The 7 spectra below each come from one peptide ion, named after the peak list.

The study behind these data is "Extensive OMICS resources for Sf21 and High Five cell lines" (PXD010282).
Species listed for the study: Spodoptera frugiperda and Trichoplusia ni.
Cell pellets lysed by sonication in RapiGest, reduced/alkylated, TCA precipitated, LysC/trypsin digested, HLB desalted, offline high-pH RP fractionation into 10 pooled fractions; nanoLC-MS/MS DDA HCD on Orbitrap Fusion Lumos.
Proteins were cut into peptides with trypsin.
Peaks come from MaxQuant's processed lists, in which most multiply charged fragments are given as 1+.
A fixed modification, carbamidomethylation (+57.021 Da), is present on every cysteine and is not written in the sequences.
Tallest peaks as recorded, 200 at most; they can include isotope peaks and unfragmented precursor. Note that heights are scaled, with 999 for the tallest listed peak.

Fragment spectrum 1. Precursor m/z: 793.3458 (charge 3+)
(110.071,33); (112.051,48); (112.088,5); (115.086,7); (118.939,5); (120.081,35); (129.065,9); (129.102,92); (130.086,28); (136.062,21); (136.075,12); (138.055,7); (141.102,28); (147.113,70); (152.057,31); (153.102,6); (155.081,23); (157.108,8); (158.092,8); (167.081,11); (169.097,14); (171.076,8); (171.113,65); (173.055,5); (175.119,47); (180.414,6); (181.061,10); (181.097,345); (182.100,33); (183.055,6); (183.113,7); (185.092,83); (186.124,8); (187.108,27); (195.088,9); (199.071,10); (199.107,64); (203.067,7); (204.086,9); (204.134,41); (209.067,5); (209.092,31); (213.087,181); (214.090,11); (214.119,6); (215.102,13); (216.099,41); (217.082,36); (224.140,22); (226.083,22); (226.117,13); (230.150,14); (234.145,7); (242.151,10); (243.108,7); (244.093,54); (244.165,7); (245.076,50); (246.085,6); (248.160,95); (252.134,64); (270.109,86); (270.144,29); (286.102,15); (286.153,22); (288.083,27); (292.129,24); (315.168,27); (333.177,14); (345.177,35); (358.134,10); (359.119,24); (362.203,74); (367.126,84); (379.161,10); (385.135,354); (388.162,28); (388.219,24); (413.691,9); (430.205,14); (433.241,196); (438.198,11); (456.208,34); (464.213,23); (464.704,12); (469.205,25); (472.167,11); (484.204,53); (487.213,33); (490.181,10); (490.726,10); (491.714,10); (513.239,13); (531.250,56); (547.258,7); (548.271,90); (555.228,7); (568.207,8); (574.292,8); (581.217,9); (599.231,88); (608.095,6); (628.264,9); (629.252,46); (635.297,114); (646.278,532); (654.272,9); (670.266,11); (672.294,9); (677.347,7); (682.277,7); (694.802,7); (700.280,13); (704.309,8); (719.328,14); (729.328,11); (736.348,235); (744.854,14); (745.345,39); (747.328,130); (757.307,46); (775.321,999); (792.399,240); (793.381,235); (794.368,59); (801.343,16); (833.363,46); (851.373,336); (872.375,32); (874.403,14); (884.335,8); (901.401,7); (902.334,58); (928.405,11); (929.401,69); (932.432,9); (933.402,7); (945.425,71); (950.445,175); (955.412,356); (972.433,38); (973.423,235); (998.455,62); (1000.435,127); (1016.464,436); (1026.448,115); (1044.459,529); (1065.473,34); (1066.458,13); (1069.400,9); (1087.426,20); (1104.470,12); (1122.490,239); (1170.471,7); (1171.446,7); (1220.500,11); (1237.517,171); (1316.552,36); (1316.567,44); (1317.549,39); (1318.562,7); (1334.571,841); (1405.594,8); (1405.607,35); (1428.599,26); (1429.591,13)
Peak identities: y1 at 147.113, y2 at 248.160, y3 at 362.203, y4 at 433.241, y5 at 548.271, y6 at 635.297, y7 at 736.348, y8 at 851.373, y9 at 950.445, y10 at 1065.473, y11 at 1122.490, y12 at 1237.517, y13 at 1334.571, y14 at 1405.607, b2 at 286.153, b4 at 430.205, b5 at 531.250, b6 at 646.278, b7 at 775.321, b7++ at 388.162, b8 at 872.375, b9 at 973.423, b9++ at 487.213, b10 at 1044.459, b14 at 1428.599, y1-H2O at 129.102, y1-NH3 at 130.086, y2-H2O at 230.150, y3-NH3 at 345.177, y7-NH3 at 719.328, y8-H2O at 833.363, y9-H2O at 932.432, y12-NH3 at 1220.500, y13-H2O at 1316.567, y13-NH3 at 1317.549, b5-H2O at 513.239, b6-H2O at 628.264, b6-NH3 at 629.252, b7-H2O at 757.307, b7-H2O++ at 379.161, b9-H2O at 955.412, b10-H2O at 1026.448, a7 at 747.328, a9 at 945.425, a10 at 1016.464, int(AP-CO) at 141.102, int(AP) at 169.097, int(PT-CO) at 171.113, int(DG) at 173.055, int(PT-H2O) at 181.097, int(PD-CO) at 185.092, int(DV-CO) at 187.108, int(TD-H2O) at 199.071, int(PT) at 199.107, int(SD) at 203.067, int(PD) at 213.087, int(DV) at 215.102, int(NT) at 216.099, int(TD) at 217.082, int(DE) at 245.076, int(PTA-H2O) at 252.134, int(PDG) at 270.109, int(PTA) at 270.144, int(DGD) at 288.083, int(PDGD) at 385.135, int(PDGDV) at 484.204, int(PDGDVD) at 599.231, immonium R-NH3 at 112.088, int(PT-H2O) isotope at 182.100, int(PD) isotope at 214.090, y13-NH3 isotope at 1318.562, b14 isotope at 1429.591
Match: REGSTDEPTAPDGDVDTSDANTK (0.99)
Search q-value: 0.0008; Stretches of unproven order: R1-E2, G3-S4

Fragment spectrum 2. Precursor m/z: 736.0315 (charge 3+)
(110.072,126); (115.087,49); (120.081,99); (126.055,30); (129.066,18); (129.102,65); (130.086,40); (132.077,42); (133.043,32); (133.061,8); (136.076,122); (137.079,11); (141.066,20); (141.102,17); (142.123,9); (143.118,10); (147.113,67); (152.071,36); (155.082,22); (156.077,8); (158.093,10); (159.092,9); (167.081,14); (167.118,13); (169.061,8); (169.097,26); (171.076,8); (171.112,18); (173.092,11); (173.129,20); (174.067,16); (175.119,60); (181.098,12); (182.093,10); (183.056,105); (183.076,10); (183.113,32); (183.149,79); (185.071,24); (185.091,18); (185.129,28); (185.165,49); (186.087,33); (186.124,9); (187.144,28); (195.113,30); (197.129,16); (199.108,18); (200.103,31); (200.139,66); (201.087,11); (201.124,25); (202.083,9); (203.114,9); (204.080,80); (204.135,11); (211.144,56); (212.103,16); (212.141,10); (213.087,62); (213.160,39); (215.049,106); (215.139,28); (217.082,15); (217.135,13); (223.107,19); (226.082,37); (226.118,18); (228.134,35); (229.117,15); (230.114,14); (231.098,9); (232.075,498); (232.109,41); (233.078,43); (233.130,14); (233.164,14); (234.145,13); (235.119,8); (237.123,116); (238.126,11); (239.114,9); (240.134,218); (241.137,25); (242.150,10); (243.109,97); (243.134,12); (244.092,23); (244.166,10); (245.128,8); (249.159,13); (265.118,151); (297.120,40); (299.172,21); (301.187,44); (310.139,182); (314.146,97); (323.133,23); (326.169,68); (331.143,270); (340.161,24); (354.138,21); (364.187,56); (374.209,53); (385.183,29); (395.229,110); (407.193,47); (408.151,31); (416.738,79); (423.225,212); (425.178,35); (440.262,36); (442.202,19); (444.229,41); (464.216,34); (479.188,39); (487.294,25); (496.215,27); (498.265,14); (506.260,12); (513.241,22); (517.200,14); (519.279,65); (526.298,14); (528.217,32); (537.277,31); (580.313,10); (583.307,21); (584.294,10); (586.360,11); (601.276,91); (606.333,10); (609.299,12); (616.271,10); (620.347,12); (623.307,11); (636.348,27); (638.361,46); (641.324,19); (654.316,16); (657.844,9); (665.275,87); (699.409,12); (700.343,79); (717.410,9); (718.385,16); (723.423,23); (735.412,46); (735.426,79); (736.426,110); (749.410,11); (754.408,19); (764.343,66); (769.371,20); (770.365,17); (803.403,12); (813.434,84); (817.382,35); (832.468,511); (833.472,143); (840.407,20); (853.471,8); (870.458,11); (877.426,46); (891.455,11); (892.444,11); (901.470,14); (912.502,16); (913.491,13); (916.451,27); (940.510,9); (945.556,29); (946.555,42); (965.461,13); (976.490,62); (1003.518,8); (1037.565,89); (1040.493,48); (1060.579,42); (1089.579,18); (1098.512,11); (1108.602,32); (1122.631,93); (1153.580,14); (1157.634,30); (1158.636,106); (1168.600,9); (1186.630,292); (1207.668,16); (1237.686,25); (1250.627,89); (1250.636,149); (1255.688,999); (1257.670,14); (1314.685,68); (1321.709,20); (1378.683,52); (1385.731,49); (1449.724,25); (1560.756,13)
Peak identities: y1 at 147.113, y2 at 234.145, y4 at 528.217, y5 at 665.275, y6 at 764.343, y7 at 877.426, y8 at 1040.493, y9 at 1153.580, y10 at 1250.627, y12 at 1378.683, y13 at 1449.724, b2 at 232.075, b3 at 331.143, b4 at 444.229, y1-H2O at 129.102, y1-NH3 at 130.086, y4-CH4SO at 464.216, y5-CH4SO at 601.276, y6-CH4SO at 700.343, y7-CH4SO at 813.434, y8-CH4SO at 976.490, y9-CH4SO at 1089.579, y10-CH4SO at 1186.630, y11-CH4SO at 1257.670, y12-CH4SO at 1314.685, y13-CH4SO at 1385.731, y14-NH3 at 1560.756, a2 at 204.080, int(AGA) at 200.103, int(GAP) at 226.118, int(IAN) at 299.172, int(ANQ) at 314.146, int(PLY) at 374.209, int(ANQA) at 385.183, int(PLYI) at 487.294, int(PLYIV) at 586.360, int(PLYIVH) at 723.423, immonium H at 110.072, immonium C(cam) at 133.043, immonium Y at 136.076, immonium Y isotope at 137.079, b2 isotope at 233.078
Match: ACVIANQAGAPLYIVHM(ox)M(ox)SK (0.99)
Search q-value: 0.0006; Stretches of unproven order: A1-C2, A5-Q7, G9-A10

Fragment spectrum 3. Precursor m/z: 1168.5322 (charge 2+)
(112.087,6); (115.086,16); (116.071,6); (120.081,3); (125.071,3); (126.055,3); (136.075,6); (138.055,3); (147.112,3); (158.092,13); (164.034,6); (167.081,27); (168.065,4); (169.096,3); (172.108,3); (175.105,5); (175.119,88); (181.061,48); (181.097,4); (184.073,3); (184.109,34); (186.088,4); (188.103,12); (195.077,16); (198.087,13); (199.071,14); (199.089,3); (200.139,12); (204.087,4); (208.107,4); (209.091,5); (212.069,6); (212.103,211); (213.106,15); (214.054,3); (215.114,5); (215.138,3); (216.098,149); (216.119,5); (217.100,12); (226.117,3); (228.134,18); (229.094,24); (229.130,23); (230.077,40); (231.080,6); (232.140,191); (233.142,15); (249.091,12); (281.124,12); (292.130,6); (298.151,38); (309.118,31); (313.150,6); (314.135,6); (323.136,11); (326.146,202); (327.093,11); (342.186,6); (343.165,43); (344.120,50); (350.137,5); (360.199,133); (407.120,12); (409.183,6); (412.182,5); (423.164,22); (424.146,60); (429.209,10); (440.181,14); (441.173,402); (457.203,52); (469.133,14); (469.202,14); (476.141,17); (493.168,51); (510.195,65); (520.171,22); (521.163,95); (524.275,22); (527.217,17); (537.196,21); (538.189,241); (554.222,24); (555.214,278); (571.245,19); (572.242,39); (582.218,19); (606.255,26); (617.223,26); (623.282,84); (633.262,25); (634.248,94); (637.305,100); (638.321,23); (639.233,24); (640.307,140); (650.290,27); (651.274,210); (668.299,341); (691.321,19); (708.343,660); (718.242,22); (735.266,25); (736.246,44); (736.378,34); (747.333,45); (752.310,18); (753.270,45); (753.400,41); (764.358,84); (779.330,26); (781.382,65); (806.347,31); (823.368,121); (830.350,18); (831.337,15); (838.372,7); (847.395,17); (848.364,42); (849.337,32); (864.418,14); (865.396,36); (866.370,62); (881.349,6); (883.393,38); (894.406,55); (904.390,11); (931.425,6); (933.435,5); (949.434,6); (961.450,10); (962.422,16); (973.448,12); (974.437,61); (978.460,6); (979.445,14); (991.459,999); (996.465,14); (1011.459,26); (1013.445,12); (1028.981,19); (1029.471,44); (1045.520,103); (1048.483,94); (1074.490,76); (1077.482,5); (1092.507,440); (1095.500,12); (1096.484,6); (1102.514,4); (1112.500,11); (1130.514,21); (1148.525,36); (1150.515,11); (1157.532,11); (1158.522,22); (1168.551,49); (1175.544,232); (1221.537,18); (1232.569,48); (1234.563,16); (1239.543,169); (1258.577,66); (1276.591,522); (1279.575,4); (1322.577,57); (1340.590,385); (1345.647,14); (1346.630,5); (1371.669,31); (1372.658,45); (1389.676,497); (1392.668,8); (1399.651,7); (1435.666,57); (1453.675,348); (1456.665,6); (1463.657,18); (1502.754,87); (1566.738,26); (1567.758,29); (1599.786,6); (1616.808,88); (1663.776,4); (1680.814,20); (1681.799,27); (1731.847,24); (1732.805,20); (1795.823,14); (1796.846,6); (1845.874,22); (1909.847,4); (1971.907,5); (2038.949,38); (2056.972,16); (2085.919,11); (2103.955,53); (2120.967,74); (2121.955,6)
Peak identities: y1 at 175.119, y2 at 232.140, y3 at 360.199, y5 at 637.305, y6 at 708.343, y7 at 823.368, y8 at 894.406, y9 at 991.459, y10 at 1092.507, y11 at 1239.543, y12 at 1340.590, y13 at 1453.675, y15 at 1680.814, y16 at 1795.823, y19 at 2120.967, b2 at 216.098, b3 at 313.150, b8 at 883.393, y1-NH3 at 158.092, y2-NH3 at 215.114, y3-H2O at 342.186, y6-NH3 at 691.321, y7-NH3 at 806.347, y9-H2O at 973.448, y9-NH3 at 974.437, y10-H2O at 1074.490, y11-CH4SO at 1175.544, y11-H2O at 1221.537, y12-CH4SO at 1276.591, y12-H2O at 1322.577, y13-CH4SO at 1389.676, y13-H2O at 1435.666, y14-CH4SO at 1502.754, y15-CH4SO at 1616.808, y15-NH3 at 1663.776, y17-CH4SO at 1845.874, y19-CH4SO at 2056.972, y19-NH3 at 2103.955, b2-H2O at 198.087, b2-NH3 at 199.071, b4-H2O at 409.183, b6-NH3 at 639.233, b8-NH3 at 866.370, b9-H2O at 978.460, b9-NH3 at 979.445, a2 at 188.103, int(PA) at 169.096, int(PN-CO) at 184.109, int(AN) at 186.088, int(NI-CO) at 200.139, int(PN) at 212.103, int(LT) at 215.138, int(QP) at 226.117, int(NI) at 228.134, int(NN) at 229.094, int(ND) at 230.077, int(TM(ox)-H2O) at 231.080, int(TM(ox)) at 249.091, int(YQ) at 292.130, int(PNN) at 326.146, int(NND) at 344.120, int(TM(ox)T) at 350.137, int(PNND) at 441.173, int(NDNI) at 457.203, int(PADAN) at 469.202, int(PNNDN) at 555.214, int(PNNDNI) at 668.299, immonium R-NH3 at 112.087, immonium Y at 136.075, b2-H2O isotope at 199.089, int(PN) isotope at 213.106, b2 isotope at 217.100, y2 isotope at 233.142, y19 isotope at 2121.955
Match: SQPNNDNILTM(ox)TPADANYQGR (0.99)
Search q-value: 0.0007; Stretches of unproven order: S1-Q2, N7-I8, N17-Y18

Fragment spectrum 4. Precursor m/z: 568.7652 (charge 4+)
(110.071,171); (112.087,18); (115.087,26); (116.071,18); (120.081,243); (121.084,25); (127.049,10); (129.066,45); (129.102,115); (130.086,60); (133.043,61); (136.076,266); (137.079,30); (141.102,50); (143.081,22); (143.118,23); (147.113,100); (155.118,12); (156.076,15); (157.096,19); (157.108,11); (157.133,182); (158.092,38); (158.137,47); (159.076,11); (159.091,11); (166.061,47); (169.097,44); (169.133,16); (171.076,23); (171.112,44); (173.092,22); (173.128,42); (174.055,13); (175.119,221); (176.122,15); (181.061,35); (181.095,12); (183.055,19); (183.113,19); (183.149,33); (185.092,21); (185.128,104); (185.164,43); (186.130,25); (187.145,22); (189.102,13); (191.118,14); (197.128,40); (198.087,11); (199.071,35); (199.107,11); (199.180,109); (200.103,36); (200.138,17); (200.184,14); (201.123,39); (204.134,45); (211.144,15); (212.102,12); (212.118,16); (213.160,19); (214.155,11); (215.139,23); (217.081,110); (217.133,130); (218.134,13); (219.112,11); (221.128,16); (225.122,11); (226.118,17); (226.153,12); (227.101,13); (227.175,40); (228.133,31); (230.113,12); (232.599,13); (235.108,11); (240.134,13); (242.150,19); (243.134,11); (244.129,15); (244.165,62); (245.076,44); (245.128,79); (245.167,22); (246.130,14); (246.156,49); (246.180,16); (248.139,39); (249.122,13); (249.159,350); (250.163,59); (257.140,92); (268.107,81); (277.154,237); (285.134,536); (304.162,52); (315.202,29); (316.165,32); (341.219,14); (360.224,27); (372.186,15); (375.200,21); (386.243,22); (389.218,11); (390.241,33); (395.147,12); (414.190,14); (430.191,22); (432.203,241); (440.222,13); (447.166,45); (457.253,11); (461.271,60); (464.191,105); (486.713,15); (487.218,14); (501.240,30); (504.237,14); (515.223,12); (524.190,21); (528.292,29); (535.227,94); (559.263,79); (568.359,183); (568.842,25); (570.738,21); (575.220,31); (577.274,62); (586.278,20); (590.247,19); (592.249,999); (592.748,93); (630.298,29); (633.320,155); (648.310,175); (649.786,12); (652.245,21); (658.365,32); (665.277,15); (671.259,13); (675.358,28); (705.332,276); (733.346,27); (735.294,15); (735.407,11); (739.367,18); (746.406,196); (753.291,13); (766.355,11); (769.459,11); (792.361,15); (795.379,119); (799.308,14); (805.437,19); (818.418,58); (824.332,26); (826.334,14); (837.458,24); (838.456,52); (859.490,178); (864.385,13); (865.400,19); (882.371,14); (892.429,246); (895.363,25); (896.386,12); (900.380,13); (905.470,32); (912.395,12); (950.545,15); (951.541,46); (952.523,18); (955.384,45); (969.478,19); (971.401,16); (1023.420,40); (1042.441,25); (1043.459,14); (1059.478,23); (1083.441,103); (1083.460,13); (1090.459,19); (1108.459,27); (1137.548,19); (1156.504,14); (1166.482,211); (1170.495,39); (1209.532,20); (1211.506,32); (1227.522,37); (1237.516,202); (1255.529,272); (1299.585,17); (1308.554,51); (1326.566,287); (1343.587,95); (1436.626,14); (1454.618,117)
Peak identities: y1 at 175.119, y2 at 304.162, y3 at 464.191, y3++ at 232.599, y4 at 535.227, y5 at 592.249, y6 at 705.332, y7 at 818.418, b2 at 285.134, b3 at 432.203, b7 at 955.384, b8 at 1083.441, b10 at 1255.529, b11 at 1326.566, b12 at 1454.618, y1-H2O at 157.108, y1-NH3 at 158.092, y3-NH3 at 447.166, y5-NH3 at 575.220, b3-H2O at 414.190, b9-H2O at 1166.482, b10-H2O at 1237.516, b11-H2O at 1308.554, a2 at 257.140, int(AA-CO) at 115.087, int(GA) at 129.066, int(AA) at 143.081, int(LG-CO) at 143.118, int(LG) at 171.112, int(TA) at 173.092, int(LL-CO) at 199.180, int(AQ) at 200.103, int(QT-H2O) at 212.102, int(QL-CO) at 214.155, int(FP-CO) at 217.133, int(TAA-H2O) at 226.118, int(LL) at 227.175, int(QT) at 230.113, int(QL) at 242.150, int(TAA) at 244.129, int(FP) at 245.128, int(QTAA) at 372.186, int(PCH) at 395.147, int(EQTA) at 430.191, int(PCHE) at 524.190, int(PCHEQ) at 652.245, int(PCHEQT) at 753.291, immonium H at 110.071, immonium R-NH3 at 112.087, immonium F at 120.081, immonium C(cam) at 133.043, immonium F isotope at 121.084, y1 isotope at 176.122, int(LL-CO) isotope at 200.184, int(FP) isotope at 246.130
Match: FHFPCHEQTAAQLLGACER (0.99)
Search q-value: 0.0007; Stretches of unproven order: F1-H2, P4-E7, T9-A10

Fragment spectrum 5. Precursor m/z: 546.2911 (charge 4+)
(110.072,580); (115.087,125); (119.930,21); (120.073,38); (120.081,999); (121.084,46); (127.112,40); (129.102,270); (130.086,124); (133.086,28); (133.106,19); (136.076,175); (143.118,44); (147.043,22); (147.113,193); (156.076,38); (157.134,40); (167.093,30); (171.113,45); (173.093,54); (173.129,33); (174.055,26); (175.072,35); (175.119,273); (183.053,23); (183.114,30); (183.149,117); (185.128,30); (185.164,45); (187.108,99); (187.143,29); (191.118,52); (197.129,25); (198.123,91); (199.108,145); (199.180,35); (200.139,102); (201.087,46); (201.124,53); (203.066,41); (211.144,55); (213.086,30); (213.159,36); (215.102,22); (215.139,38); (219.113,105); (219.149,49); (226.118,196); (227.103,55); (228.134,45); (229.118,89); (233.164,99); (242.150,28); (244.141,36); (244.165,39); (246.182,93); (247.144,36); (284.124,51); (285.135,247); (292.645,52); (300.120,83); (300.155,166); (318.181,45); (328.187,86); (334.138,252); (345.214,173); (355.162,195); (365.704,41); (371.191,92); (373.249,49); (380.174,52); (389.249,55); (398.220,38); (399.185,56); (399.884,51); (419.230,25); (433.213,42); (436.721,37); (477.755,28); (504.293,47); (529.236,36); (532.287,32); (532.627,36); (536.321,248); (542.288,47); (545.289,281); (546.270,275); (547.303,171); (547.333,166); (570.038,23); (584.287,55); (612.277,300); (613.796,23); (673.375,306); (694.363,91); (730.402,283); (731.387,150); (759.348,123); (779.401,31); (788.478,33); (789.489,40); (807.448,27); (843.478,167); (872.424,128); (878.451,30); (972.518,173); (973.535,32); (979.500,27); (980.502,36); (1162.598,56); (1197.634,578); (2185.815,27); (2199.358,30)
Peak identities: y1 at 175.119, y3 at 389.249, y4 at 536.321, y5 at 673.375, y6 at 730.402, y6++ at 365.704, y6+++ at 244.141, y7 at 843.478, y8 at 972.518, y10 at 1197.634, y10+++ at 399.884, y13+++ at 532.287, b2 at 211.144, b7 at 872.424, b7++ at 436.721, y5-H2O++ at 328.187, y8-H2O++ at 477.755, y9-NH3++ at 542.288, a2 at 183.149, int(IG-CO) at 143.118, int(IG) at 171.113, int(IT-CO) at 187.143, int(IT-H2O) at 197.129, int(PQ-CO) at 198.123, int(PE-CO) at 199.108, int(IT) at 215.139, int(PQ) at 226.118, int(PE) at 227.103, int(FH) at 285.135, int(EIG) at 300.155, int(PQE) at 355.162, int(QEI) at 371.191, int(HFL) at 398.220, int(FHFL) at 545.289, int(PETFH) at 612.277, int(PETFHF) at 759.348, immonium H at 110.072, immonium F at 120.081, immonium F isotope at 121.084, y13+++ isotope at 532.627
Match: LPETFHFLPQEIGHFITR (0.99)
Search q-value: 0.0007; Stretches of unproven order: L1-P2, E3-F5, H6-F7, P9-Q10, I16-T17

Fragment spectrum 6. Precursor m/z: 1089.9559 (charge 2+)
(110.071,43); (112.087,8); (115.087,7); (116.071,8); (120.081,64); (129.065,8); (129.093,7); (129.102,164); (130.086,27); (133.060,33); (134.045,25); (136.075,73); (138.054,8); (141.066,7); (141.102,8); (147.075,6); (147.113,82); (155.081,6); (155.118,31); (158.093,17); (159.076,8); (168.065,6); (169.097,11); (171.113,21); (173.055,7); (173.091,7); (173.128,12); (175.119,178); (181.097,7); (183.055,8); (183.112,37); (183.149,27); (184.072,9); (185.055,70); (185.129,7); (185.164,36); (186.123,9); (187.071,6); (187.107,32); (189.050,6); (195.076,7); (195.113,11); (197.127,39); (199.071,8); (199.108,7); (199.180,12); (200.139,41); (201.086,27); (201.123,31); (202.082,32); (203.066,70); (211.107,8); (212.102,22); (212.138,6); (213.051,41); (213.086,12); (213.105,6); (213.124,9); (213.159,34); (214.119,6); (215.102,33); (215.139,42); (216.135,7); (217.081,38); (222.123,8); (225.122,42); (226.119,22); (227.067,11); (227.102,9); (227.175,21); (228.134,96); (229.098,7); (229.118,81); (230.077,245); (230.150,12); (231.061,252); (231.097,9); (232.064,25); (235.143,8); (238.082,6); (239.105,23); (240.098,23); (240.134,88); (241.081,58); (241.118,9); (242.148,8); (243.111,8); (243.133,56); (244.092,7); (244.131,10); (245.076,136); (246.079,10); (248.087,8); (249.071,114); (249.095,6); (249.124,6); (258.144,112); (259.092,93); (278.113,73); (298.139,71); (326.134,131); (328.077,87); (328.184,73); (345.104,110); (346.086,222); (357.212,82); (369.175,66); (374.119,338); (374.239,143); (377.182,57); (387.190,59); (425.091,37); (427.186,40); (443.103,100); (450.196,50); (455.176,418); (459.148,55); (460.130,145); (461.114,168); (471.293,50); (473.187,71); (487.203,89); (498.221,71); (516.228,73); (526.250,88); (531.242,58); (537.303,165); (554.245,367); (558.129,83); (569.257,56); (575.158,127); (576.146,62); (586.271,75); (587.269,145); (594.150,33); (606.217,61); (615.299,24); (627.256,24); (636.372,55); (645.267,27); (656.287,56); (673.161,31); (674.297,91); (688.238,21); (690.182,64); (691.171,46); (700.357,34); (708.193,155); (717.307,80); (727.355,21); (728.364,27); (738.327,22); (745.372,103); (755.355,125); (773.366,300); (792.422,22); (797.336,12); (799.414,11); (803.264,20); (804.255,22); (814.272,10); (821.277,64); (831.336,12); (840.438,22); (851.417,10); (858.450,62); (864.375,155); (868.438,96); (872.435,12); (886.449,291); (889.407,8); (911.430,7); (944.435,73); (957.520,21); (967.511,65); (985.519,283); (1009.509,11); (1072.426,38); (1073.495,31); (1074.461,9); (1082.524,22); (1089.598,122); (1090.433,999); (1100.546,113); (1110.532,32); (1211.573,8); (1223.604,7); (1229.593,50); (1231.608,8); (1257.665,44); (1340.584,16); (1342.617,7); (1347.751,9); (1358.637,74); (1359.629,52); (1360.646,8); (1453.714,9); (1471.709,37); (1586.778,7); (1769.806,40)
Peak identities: y1 at 134.045, y2 at 249.071, y5 at 594.150, y6 at 708.193, y7 at 821.277, b2 at 258.144, b3 at 387.190, b4 at 516.228, b5 at 587.269, b6 at 674.297, b7 at 773.366, b8 at 886.449, b9 at 985.519, b10 at 1100.546, b11 at 1229.593, b11++ at 615.299, b12 at 1358.637, b13 at 1471.709, y2-H2O at 231.061, y3-H2O at 346.086, y4-H2O at 461.114, y5-H2O at 576.146, y6-H2O at 690.182, y6-NH3 at 691.171, y7-H2O at 803.264, y7-NH3 at 804.255, b2-H2O at 240.134, b2-NH3 at 241.118, b3-H2O at 369.175, b4-H2O at 498.221, b5-H2O at 569.257, b6-H2O at 656.287, b7-H2O at 755.355, b8-H2O at 868.438, b9-H2O at 967.511, b10-H2O at 1082.524, b11-H2O at 1211.573, b13-H2O at 1453.714, b13-H2O++ at 727.355, a2 at 230.150, a7 at 745.372, a8 at 858.450, a9 at 957.520, int(LVD) at 328.184, int(NDD) at 345.104, int(DEE) at 374.119, int(NDDD) at 460.130, int(VDEE) at 473.187, int(DEEI) at 487.203, y2-H2O isotope at 232.064, b12 isotope at 1359.629
Match: KEEEASVLVDEEINDDDDD (0.95)
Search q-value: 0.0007; Stretches of unproven order: K1-E2

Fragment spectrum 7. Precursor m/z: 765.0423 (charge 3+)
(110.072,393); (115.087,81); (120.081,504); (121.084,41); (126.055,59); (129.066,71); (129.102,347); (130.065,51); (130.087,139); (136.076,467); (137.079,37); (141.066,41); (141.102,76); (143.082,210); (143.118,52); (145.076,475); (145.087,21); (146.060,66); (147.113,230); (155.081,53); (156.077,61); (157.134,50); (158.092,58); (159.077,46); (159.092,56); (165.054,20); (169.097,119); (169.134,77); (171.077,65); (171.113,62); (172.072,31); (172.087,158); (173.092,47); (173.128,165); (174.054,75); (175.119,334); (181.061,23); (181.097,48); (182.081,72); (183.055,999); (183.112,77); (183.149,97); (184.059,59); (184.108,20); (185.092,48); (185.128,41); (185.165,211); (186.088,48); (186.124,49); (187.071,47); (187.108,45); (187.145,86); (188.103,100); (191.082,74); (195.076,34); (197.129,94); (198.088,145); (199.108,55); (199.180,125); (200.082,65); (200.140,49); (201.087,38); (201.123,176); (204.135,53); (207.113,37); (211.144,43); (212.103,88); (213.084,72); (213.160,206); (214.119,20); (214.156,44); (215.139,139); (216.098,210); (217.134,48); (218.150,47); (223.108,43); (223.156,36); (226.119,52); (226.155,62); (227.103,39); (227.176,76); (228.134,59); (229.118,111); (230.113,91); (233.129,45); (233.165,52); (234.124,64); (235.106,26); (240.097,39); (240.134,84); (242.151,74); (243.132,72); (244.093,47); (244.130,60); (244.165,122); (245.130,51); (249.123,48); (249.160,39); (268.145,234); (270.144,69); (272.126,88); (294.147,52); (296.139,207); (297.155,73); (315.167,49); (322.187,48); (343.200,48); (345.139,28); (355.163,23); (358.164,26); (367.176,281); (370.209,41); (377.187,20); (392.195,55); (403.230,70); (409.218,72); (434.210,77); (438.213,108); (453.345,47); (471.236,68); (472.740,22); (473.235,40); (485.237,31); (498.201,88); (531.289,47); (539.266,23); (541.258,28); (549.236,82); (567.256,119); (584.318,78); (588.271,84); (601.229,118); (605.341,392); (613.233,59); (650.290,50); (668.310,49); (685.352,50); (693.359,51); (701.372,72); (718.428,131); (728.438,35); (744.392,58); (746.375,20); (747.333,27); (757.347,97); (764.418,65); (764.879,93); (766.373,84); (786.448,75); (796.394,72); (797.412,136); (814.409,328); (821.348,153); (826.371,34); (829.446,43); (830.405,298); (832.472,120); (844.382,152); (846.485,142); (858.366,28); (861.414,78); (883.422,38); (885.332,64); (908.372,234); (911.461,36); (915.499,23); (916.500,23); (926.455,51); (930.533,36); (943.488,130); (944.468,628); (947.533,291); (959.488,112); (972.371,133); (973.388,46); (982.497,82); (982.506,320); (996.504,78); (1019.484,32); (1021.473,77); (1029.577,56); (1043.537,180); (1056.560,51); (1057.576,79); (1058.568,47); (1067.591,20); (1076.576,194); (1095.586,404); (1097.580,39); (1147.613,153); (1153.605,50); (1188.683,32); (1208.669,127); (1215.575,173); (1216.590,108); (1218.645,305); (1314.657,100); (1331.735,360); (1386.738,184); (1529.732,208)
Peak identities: y1 at 147.113, y2 at 294.147, y4 at 498.201, y5 at 613.233, y8 at 885.332, y9 at 972.371, b2 at 187.108, b4 at 471.236, b5 at 584.318, b7 at 814.409, b8 at 911.461, b9 at 982.497, b10 at 1095.586, b11 at 1208.669, y1-H2O at 129.102, y1-NH3 at 130.087, y3-CH4SO at 377.187, y5-CH4SO at 549.236, y8-CH4SO at 821.348, y9-CH4SO at 908.372, b2-H2O at 169.097, b7-H2O at 796.394, a10 at 1067.591, immonium H at 110.072, immonium F at 120.081, immonium F isotope at 121.084
Match: VSFHLTEPALLISGSQDGM(ox)M(ox)K (0.99)
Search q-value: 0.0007; Stretches of unproven order: V1-S2, F3-H4, T6-E7, G14-Q16, G18-M19